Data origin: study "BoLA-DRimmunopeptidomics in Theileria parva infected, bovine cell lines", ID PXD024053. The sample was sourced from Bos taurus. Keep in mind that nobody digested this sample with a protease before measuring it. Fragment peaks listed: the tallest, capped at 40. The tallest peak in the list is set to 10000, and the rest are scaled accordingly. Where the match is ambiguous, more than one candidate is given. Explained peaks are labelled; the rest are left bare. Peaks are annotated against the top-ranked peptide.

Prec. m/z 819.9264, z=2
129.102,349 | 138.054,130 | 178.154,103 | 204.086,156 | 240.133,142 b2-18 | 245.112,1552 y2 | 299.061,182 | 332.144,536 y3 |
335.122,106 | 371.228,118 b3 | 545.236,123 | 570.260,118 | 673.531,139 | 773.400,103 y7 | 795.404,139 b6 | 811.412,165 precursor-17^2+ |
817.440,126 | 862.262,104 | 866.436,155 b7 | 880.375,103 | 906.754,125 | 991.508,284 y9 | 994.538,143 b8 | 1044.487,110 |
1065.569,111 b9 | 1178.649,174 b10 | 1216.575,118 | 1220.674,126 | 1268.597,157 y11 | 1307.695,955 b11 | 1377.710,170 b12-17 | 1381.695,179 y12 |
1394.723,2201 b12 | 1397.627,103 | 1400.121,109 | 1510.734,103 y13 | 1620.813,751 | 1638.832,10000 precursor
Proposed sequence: KELNYFAKALESPE (confidence 0.99)
Modified residues: none; Monoisotopic mass: 1637.8301 Da; Share of listed intensity explained: 85%; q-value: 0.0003; Protein: Phosphoglycerate kinase 1 (PGK1, Q3T0P6); Protein's organism: Bos taurus